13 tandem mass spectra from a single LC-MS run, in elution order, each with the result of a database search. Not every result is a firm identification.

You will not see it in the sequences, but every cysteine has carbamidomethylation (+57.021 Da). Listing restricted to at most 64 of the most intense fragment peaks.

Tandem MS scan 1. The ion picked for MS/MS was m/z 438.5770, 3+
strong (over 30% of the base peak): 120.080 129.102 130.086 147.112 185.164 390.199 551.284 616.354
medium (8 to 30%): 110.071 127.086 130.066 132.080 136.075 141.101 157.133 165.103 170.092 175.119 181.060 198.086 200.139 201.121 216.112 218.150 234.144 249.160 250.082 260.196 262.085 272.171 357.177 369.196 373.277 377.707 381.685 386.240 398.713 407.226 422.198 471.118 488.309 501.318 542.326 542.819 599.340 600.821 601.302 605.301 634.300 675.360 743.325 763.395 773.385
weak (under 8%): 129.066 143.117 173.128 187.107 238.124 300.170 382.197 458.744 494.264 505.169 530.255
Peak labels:
y(1) 175.119
y(5) 501.318
y(9)++ 458.744
y(10)++ 494.264
y(12)++ 551.284
y(13)++ 600.821
y(3)-NH3 300.170
a(2) 185.164
Sequence: IVGGAGDKDAIAAR
Estimated probability: 0.85
Calculated monoisotopic mass: 1312.7099 Da
Cleavage: one end was not made by the enzyme

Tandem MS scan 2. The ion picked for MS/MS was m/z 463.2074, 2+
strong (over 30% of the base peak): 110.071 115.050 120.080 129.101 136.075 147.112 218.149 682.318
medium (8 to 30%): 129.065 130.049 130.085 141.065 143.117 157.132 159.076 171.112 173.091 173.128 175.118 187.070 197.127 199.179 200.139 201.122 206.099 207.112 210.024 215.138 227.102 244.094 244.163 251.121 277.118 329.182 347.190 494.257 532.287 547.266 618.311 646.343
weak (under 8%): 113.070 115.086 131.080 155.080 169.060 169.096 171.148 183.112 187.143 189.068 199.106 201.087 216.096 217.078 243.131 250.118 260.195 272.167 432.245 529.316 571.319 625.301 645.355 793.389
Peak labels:
y(1) 147.112
y(2) 218.149
y(3) 347.190
y(4) 494.257
y(5) 625.301
y(6) 682.318
b(2) 115.050
b(3) 244.094
y(1)-H2O 129.101
y(1)-NH3 130.085
y(2)-H2O 200.139
y(2)-NH3 201.122
y(3)-H2O 329.182
a(3) 216.096
immonium F 120.080
Sequence: GGEGMFEAK
Estimated probability: 0.99
Calculated monoisotopic mass: 924.4011 Da
Cleavage: one end was not made by the enzyme

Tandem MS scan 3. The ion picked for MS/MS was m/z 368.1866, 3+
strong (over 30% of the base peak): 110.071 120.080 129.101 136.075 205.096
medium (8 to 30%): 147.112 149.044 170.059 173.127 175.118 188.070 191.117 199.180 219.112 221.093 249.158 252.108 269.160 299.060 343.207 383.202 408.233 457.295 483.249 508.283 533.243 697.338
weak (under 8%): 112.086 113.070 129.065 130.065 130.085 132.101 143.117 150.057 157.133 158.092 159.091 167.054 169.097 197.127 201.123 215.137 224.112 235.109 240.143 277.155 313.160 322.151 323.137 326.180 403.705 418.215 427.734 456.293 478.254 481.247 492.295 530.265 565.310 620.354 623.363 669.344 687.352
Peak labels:
y(1) 132.101
y(2) 269.160
y(3) 326.180
y(4) 383.202
y(5) 530.265
y(8)++ 427.734
y(9)++ 478.254
a(2) 221.093
internal GGH 252.108
immonium H 110.071
immonium R-NH3 112.086
immonium F 120.080
Sequence: M(ox)TRPAFGGHL
Estimated probability: 0.85
Calculated monoisotopic mass: 1101.5389 Da
Cleavage: one end was not made by the enzyme

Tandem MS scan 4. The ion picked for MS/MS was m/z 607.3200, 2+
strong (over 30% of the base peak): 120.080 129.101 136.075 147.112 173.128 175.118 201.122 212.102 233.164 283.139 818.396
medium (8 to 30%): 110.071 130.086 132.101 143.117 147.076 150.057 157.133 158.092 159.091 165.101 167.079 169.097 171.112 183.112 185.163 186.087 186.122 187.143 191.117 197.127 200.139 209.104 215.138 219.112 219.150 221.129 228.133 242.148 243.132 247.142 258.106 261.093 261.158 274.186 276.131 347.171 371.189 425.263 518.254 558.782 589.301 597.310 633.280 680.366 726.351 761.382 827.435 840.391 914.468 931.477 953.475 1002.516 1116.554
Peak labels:
y(1) 175.118
y(3) 425.263
y(5) 597.310
y(6) 726.351
y(7) 840.391
y(8) 953.475
b(2) 261.158
y(1)-NH3 158.092
a(2) 233.164
immonium H 110.071
immonium F 120.080
Sequence: LFINEGDHIR
Estimated probability: 0.99
Calculated monoisotopic mass: 1212.6251 Da
Cleavage: one end was not made by the enzyme

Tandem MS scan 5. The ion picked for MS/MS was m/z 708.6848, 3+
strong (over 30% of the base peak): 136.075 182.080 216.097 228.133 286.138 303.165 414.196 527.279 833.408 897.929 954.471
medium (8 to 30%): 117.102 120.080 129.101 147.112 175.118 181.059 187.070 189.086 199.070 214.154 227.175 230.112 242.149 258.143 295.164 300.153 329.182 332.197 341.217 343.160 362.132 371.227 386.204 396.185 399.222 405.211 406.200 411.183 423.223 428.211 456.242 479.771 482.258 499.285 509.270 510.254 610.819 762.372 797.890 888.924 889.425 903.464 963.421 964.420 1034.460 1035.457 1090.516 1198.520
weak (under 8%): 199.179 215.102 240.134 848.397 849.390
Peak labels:
y(1) 175.118
y(7)++ 479.771
y(9)++ 610.819
y(12)++ 762.372
y(13)++ 797.890
y(14)++ 833.408
y(15)++ 897.929
y(16)++ 954.471
b(2) 216.097
b(3) 329.182
y(15)-H2O++ 888.924
b(2)-NH3 199.070
internal EKL 371.227
internal EKLQ 499.285
immonium F 120.080
y(15)-H2O++ isotope 889.425
Sequence: SQIEAATSDFDREKLQER isolated at M+1
Estimated probability: 0.90
Calculated monoisotopic mass: 2122.0291 Da

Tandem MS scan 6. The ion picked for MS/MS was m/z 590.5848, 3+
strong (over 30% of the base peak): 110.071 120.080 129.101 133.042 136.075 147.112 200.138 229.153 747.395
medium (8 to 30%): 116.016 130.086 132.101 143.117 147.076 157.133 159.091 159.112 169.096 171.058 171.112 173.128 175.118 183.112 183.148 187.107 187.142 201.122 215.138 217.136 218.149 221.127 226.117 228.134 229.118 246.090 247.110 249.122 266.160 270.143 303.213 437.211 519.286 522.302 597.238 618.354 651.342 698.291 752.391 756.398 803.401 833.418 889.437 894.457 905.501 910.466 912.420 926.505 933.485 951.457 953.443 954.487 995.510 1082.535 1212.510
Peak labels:
y(1) 175.118
y(4) 522.302
y(5) 651.342
y(6) 752.391
y(7) 912.420
b(4) 437.211
b(5) 597.238
b(6) 698.291
immonium H 110.071
immonium F 120.080
immonium C(cam) 133.042
Sequence: HGLECTCCTESFIR
Estimated probability: 0.98
Calculated monoisotopic mass: 1768.7331 Da
Cleavage: one end was not made by the enzyme

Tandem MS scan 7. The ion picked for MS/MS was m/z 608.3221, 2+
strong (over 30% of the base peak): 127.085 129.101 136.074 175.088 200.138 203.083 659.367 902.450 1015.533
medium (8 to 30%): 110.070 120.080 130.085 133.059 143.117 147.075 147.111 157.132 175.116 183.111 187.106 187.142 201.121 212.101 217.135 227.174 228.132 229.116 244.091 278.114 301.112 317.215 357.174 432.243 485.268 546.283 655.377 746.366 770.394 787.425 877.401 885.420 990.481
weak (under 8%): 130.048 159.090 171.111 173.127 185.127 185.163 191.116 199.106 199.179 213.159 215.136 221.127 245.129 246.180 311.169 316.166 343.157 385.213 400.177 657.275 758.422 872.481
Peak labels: none
Sequence: no peptide assigned

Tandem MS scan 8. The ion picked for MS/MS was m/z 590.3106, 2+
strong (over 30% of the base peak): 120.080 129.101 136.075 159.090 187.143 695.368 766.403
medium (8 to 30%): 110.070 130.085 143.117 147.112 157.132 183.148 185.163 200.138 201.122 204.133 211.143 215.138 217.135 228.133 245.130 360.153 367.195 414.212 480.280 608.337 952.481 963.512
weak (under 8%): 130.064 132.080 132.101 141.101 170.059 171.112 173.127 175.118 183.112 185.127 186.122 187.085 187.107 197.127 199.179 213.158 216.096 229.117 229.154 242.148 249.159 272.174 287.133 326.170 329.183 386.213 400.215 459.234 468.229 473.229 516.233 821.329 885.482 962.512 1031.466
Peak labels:
y(1) 147.112
y(2) 204.133
y(3) 367.195
y(4) 480.280
y(6) 608.337
y(7) 695.368
y(8) 766.403
y(9) 952.481
b(3) 228.133
b(4) 414.212
y(1)-H2O 129.101
y(1)-NH3 130.085
y(2)-H2O 186.122
y(2)-NH3 187.107
y(9)-NH3++ 468.229
a(3) 200.138
a(4) 386.213
internal GL-CO 143.117
internal AL-CO 157.132
internal GL 171.112
internal AL 185.127
internal ASG 216.096
internal GAL 242.148
internal ASGA 287.133
immonium Y 136.075
immonium W 159.090
Sequence: GGLWASGALYGK
Estimated probability: 0.99
Calculated monoisotopic mass: 1178.6084 Da
Cleavage: one end was not made by the enzyme

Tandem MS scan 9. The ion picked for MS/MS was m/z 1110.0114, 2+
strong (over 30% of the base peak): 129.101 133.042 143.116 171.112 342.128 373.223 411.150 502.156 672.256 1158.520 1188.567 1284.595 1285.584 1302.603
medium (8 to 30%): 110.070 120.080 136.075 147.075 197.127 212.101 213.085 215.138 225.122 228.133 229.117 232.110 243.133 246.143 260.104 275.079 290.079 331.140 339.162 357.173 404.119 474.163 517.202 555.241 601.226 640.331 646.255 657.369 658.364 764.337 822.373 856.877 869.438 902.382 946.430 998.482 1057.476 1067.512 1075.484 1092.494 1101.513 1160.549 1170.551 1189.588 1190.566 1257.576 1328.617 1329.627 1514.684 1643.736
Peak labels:
y(2) 147.075
y(3) 246.143
y(13) 1329.627
b(2) 243.133
b(3) 357.173
b(4) 517.202
b(5) 646.255
b(9) 1075.484
b(10) 1188.567
b(11) 1302.603
b(13) 1514.684
b(14) 1643.736
b(14)++ 822.373
b(15)++ 902.382
y(3)-H2O 228.133
b(2)-H2O 225.122
b(3)-H2O 339.162
b(9)-H2O 1057.476
b(10)-H2O 1170.551
b(11)-H2O 1284.595
b(11)-NH3 1285.584
a(2) 215.138
internal CVA 331.140
internal PDE 342.128
internal PFK 373.223
internal NCE 404.119
internal PDEC 502.156
internal PDECV 601.226
internal PFKGIN 657.369
immonium F 120.080
immonium C(cam) 133.042
Sequence: ELNCEPFKGINPDECVAVGA
Estimated probability: 0.99
Calculated monoisotopic mass: 2218.0035 Da
Cleavage: one end was not made by the enzyme

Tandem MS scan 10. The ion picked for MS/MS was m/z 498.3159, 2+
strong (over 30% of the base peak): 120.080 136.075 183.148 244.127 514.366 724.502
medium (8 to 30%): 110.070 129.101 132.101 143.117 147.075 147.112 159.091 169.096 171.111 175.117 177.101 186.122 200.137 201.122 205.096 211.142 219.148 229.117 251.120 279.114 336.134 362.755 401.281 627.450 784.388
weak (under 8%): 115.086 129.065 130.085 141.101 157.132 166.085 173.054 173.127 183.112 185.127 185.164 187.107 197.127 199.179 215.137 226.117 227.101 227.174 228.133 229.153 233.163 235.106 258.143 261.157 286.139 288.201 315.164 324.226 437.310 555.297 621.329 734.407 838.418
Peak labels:
y(1) 175.117
y(2) 288.201
y(3) 401.281
y(4) 514.366
y(5) 627.450
y(6) 724.502
y(6)++ 362.755
b(2) 173.054
a(3) 244.127
internal PLL 324.226
internal PLLI 437.310
Sequence: GDVPLLIIR
Estimated probability: 0.99
Calculated monoisotopic mass: 994.6175 Da
Cleavage: one end was not made by the enzyme

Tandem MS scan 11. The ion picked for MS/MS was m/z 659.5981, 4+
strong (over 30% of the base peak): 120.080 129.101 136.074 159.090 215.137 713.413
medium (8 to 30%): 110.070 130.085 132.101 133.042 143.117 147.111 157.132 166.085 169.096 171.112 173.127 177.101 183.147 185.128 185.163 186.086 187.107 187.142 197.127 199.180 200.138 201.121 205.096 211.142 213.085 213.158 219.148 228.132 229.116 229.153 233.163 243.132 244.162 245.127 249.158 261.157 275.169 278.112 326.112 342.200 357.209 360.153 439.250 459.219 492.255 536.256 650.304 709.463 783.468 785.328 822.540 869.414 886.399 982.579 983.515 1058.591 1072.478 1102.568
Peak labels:
y(1) 147.111
y(2) 275.169
y(6) 713.413
y(6)++ 357.209
b(15)++ 869.414
y(1)-H2O 129.101
y(1)-NH3 130.085
immonium H 110.070
Sequence: TSHEIQKIEALENEDLAPLIDQK isolated at M+1
Estimated probability: 0.60

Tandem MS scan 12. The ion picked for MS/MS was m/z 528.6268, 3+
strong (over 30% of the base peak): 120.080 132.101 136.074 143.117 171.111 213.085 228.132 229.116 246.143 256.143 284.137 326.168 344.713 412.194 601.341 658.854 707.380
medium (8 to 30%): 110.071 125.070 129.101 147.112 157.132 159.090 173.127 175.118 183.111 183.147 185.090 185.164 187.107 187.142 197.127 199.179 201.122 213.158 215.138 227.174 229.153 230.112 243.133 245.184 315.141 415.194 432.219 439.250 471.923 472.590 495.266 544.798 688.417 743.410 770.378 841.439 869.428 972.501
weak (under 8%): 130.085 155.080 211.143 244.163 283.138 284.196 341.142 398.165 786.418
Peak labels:
y(1) 175.118
y(5) 688.417
y(5)++ 344.713
y(7)++ 495.266
y(8)++ 544.798
y(9)++ 601.341
y(10)++ 658.854
y(11)++ 707.380
y(11)+++ 471.923
b(2) 171.111
y(6)-NH3 786.418
y(7)-NH3 972.501
a(2) 143.117
internal PDI 326.168
immonium F 120.080
immonium W 159.090
Sequence: VAPDIVWDFRLPR
Estimated probability: 0.99
Calculated monoisotopic mass: 1582.8620 Da
Cleavage: one end was not made by the enzyme

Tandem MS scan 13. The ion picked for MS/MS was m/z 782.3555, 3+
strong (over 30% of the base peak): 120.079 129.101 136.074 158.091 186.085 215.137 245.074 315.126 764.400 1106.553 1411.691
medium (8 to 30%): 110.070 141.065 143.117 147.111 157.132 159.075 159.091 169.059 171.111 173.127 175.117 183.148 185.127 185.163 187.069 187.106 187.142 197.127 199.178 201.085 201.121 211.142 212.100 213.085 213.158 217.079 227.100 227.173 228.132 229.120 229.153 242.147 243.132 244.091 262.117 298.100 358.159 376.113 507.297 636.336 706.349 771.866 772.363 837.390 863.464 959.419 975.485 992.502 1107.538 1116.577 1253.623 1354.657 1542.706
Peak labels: none
Sequence: unassigned

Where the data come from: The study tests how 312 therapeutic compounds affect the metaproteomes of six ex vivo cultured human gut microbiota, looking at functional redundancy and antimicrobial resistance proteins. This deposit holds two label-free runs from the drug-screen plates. Sample details: organism: human gut metagenome; material: feces (ex vivo cultured gut microbiota). The proteins were cleaved with trypsin. Acquired on Orbitrap Exploris 480 with HCD.